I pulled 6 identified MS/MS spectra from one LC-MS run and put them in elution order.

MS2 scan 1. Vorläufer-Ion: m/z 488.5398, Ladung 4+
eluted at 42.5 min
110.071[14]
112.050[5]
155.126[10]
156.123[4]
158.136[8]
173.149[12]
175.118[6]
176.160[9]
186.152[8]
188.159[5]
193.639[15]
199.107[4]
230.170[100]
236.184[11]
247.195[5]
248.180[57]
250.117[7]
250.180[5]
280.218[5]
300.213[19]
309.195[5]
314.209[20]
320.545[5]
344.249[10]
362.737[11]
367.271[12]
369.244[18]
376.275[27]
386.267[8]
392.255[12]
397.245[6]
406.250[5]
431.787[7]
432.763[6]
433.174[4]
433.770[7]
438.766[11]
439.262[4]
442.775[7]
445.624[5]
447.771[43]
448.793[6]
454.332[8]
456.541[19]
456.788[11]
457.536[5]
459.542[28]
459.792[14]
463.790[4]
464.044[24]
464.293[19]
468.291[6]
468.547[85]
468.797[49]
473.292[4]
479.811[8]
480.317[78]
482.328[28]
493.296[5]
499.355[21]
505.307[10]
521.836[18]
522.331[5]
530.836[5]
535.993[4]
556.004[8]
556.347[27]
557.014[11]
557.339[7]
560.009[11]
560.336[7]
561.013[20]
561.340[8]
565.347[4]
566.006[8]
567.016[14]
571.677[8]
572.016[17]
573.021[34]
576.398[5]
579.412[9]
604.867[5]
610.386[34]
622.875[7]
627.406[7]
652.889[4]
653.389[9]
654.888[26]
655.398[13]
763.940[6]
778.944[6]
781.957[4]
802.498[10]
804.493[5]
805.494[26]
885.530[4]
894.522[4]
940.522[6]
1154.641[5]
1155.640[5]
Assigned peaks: 193.639 is b1 2+ | 230.170 is cleaved tag | 250.180 is b2 2+ | 314.209 is b3 2+ | 320.545 is y4 3+ | 362.737 is b4 2+ | 367.271 is y2 2+ | 376.275 is y1 | 386.267 is b1 | 397.245 is b5-H2O 2+ | 406.250 is b5 2+ | 431.787 is y3 2+ | 447.771 is b6-H3PO4 2+ | 464.044 is parent-H3PO4 4+ | 464.293 is parent-H3PO4 4+ isotope | 480.317 is y4 2+ | 482.328 is b2-NH3 | 499.355 is b2 | 521.836 is y5-H3PO4 2+ | 565.347 is y6-H3PO4 2+ | 610.386 is b3-NH3 | 627.406 is b3 | 894.522 is b6-H3PO4
Best hit: [TMT6plex]-RLQPST[Phospho]PEK[TMT6plex]K[TMT6plex]
Probability correct: 0.90
Competing matches: [TMT6plex]-RLQPS[Phospho]TPEK[TMT6plex]K[TMT6plex] [0.10]
Chemical formula: C75[13C]12H151N19[15N]3O25P
Theoretical neutral mass: 1950.1272 Da
Error: +1.5 ppm
Share of listed intensity explained: 36%
Cleavages seen: 9 of 9
Observed mass: 1950.130 Da

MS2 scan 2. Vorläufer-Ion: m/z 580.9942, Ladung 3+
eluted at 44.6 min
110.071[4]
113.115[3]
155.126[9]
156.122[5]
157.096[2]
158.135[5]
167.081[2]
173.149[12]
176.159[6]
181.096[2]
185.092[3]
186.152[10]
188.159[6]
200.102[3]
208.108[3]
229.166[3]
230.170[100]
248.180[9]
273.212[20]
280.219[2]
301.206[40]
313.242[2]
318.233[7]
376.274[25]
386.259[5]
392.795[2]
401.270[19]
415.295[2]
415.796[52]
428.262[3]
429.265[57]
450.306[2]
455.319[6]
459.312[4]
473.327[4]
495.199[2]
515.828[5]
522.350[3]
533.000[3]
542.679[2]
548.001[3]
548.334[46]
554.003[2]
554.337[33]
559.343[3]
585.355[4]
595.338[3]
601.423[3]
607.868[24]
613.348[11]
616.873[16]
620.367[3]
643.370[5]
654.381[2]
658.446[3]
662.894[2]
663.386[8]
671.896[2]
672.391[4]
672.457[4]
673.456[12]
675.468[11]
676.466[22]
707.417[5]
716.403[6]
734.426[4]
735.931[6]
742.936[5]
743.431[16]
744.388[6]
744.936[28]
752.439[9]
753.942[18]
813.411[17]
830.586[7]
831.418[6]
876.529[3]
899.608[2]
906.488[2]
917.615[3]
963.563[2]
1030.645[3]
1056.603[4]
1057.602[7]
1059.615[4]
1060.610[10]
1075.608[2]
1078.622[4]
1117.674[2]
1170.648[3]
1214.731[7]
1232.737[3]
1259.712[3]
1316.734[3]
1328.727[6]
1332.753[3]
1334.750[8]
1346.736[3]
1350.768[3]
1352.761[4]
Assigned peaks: 230.170 is cleaved tag | 273.212 is a1 | 301.206 is b1 | 376.274 is y1 | 401.270 is a2 | 415.796 is y3 2+ | 429.265 is b2 | 450.306 is y4-H3PO4 2+ | 515.828 is y5-H3PO4 2+ | 548.334 is parent-H3PO4 3+ | 559.343 is y6-H3PO4 2+ | 585.355 is a4 | 595.338 is b4-H2O | 607.868 is y7-H3PO4 2+ | 613.348 is b4 | 671.896 is y8-H3PO4 2+ | 744.388 is b5 | 813.411 is b6-H3PO4 | 830.586 is y3 | 899.608 is y4-H3PO4 | 1030.645 is y5-H3PO4 | 1117.674 is y6-H3PO4 | 1214.731 is y7-H3PO4
Best hit: [TMT6plex]-AQPSMS[Phospho]PK[TMT6plex]K[TMT6plex]
Probability correct: 0.99
Chemical formula: C65[13C]12H133N15[15N]3O22PS
Theoretical neutral mass: 1739.9614 Da
Error: -0.3 ppm
Share of listed intensity explained: 51%
Cleavages seen: 6 of 8
Observed mass: 1739.961 Da

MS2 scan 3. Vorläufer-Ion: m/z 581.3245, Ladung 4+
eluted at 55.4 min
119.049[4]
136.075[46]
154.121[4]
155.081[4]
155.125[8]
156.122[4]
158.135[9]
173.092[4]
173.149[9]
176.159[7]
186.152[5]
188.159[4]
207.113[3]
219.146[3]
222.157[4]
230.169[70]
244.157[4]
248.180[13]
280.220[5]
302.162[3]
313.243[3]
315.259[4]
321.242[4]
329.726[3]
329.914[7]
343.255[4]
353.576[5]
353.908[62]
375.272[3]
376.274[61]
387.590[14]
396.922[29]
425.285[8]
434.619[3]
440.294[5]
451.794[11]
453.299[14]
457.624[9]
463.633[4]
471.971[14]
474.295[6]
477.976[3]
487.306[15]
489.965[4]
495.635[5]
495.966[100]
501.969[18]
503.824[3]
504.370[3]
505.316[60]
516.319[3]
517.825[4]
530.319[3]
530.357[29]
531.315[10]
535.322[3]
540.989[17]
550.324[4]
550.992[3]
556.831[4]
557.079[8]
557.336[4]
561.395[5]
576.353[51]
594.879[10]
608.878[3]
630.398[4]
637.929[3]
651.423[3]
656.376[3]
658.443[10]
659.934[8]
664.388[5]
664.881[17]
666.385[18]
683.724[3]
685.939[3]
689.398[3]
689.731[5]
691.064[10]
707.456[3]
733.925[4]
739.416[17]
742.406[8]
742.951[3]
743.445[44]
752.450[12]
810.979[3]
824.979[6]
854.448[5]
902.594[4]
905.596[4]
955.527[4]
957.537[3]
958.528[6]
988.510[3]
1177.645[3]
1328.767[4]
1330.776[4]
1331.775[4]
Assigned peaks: 136.075 is immonium Y | 230.169 is cleaved tag | 244.157 is y2-H2O 2+ | 353.908 is b3 3+ | 376.274 is y1 | 396.922 is b4 3+ | 434.619 is b5 3+ | 487.306 is y2-H2O | 505.316 is y2 | 530.357 is b3 2+ | 556.831 is parent-H3PO4 4+ | 557.079 is parent-H3PO4 4+ isotope | 576.353 is y3 | 594.879 is b4 2+ | 651.423 is b5 2+ | 739.416 is y4 | 743.445 is b7-H3PO4 2+ | 824.979 is b8-H3PO4 2+ | 854.448 is y5
Best hit: [TMT6plex]-K[TMT6plex]K[TMT6plex]DELS[Phospho]DYAEK[TMT6plex]
Probability correct: 0.99
Chemical formula: C89[13C]16H173N18[15N]4O33P
Theoretical neutral mass: 2321.2691 Da
Error: -0.1 ppm
Share of listed intensity explained: 48%
Cleavages seen: 8 of 10
Observed mass: 2321.269 Da

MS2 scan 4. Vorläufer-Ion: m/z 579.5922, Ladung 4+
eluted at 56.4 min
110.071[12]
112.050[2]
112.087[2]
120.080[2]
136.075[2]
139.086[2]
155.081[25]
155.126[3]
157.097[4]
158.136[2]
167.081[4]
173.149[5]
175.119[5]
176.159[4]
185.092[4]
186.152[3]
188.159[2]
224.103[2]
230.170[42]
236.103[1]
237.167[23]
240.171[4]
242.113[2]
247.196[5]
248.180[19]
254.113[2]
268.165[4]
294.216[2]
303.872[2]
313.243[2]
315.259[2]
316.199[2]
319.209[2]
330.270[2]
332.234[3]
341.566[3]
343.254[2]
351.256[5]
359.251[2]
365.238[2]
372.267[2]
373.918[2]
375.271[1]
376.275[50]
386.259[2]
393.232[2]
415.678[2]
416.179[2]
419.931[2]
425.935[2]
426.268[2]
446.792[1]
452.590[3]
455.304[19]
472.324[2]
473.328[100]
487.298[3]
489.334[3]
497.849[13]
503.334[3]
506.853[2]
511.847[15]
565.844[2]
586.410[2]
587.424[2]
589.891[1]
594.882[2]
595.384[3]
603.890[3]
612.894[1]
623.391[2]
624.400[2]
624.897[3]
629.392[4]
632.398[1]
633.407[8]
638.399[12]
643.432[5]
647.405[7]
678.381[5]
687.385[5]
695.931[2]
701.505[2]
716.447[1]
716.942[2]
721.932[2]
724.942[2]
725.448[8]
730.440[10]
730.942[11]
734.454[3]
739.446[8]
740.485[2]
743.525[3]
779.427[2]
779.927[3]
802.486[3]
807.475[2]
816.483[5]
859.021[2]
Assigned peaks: 112.087 is immonium R-NH3 | 155.081 is internal-PG | 157.097 is internal-PS-CO | 167.081 is internal-PS-H2O | 185.092 is internal-PS | 224.103 is internal-SPG-H2O | 230.170 is cleaved tag | 237.167 is y2 2+ | 242.113 is internal-SPG | 268.165 is internal-PGL | 294.216 is b1 2+ | 359.251 is y1-NH3 | 372.267 is b2 2+ | 376.275 is y1 | 455.304 is b4-H3PO4 2+ | 473.328 is y2 | 511.847 is b5-H3PO4 2+ | 586.410 is y3 | 587.424 is b1 | 603.890 is b7-H3PO4 2+ | 643.432 is y4 | 647.405 is b8-H3PO4 2+ | 687.385 is b8-H2O 2+ | 695.931 is b9-H3PO4 2+ | 739.446 is b10-H3PO4 2+ | 740.485 is y5 | 743.525 is b2 | 779.427 is b10-H2O 2+ | 779.927 is b10-NH3 2+ | 816.483 is b12-H3PO4 2+
Best hit: [TMT6plex]-K[TMT6plex]RPS[Phospho]LPSSPSPGLPK[TMT6plex]
Probability correct: 0.98
Chemical formula: C93[13C]12H179N23[15N]3O29P
Theoretical neutral mass: 2314.3383 Da
Error: +0.6 ppm
Share of listed intensity explained: 59%
Cleavages seen: 7 of 14
Observed mass: 2314.340 Da

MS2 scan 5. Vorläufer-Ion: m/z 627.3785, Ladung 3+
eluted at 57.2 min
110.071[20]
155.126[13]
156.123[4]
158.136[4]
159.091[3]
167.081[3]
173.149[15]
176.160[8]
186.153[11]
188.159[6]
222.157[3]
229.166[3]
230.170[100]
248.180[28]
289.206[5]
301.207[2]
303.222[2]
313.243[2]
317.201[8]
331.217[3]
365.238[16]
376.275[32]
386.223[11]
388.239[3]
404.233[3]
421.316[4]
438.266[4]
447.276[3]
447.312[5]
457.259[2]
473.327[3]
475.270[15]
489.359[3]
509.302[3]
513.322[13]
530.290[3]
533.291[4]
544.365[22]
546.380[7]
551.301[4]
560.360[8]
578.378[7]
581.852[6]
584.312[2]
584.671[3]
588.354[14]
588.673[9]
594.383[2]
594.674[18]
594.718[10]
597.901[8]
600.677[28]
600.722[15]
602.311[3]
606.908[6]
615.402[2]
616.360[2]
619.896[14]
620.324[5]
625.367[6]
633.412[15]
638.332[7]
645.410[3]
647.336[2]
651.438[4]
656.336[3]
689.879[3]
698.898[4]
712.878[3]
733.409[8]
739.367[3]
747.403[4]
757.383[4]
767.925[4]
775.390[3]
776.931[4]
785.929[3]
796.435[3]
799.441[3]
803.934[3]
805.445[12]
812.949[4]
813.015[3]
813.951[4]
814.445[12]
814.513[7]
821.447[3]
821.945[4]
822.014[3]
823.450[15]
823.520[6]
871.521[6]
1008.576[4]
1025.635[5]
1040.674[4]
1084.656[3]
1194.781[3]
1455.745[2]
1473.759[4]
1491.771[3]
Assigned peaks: 230.170 is cleaved tag | 303.222 is a1 | 331.217 is b1 | 376.275 is y1 | 388.239 is b2 | 447.276 is a3 | 447.312 is y2 | 457.259 is b3-H2O | 475.270 is b3 | 544.365 is y3 | 560.360 is a4 | 578.378 is b7 2+ | 588.354 is b4 | 594.718 is parent-H3PO4 3+ | 597.901 is y7-H3PO4 2+ | 619.896 is b8-H3PO4 2+
Best hit: [TMT6plex]-TGSIPLK[TMT6plex]T[Phospho]PAK[TMT6plex]
Probability correct: 0.99
Chemical formula: C74[13C]12H150N16[15N]3O24P
Theoretical neutral mass: 1879.1152 Da
Error: -0.8 ppm
Share of listed intensity explained: 32%
Cleavages seen: 8 of 10
Observed mass: 1879.114 Da

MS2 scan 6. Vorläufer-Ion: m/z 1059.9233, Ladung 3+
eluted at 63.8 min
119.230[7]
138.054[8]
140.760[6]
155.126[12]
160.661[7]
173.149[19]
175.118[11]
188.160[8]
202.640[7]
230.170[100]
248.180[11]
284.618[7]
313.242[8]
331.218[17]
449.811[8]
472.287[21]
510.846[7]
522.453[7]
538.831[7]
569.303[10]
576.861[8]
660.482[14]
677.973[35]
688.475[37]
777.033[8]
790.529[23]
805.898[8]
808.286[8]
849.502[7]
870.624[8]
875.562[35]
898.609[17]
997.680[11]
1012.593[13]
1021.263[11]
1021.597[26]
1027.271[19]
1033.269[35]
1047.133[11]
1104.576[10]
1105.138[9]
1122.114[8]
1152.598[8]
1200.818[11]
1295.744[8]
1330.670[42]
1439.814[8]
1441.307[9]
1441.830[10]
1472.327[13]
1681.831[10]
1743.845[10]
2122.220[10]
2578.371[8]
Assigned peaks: 175.118 is y1 | 230.170 is cleaved tag | 331.218 is b1 | 449.811 is b4 2+ | 472.287 is y4 | 569.303 is y5-NH3 | 660.482 is a2 | 677.973 is b6 2+ | 688.475 is b2 | 790.529 is b8 2+ | 875.562 is b10-H3PO4 2+ | 898.609 is b4 | 997.680 is b5 | 1027.271 is parent-H3PO4 3+ | 1104.576 is y10 | 1330.670 is y12
Best hit: [TMT6plex]-TK[TMT6plex]PIVK[TMT6plex]PQTS[Phospho]PEYGQGINPISR
Probability correct: 0.90
Chemical formula: C131[13C]12H237N33[15N]3O42P
Theoretical neutral mass: 3176.7567 Da
Error: -2.7 ppm
Share of listed intensity explained: 51%
Cleavages seen: 10 of 21
Observed mass: 3176.748 Da

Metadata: Organism: Homo sapiens. The study asks how pancreatic cancer cells adapt to pharmacologic inhibition of the amino acid transporter LAT1. MIA PaCa-2 cells were treated with the LAT1 inhibitor JPH203, and a second experiment combined it with the AKT inhibitor MK-2206. Each experiment is one TMT-multiplexed set: the phosphoproteomics set was enriched by IMAC and run as several fractions, and the combination set was run as two runs. Proteins were proteolysed with trypsin. MS used: Q Exactive.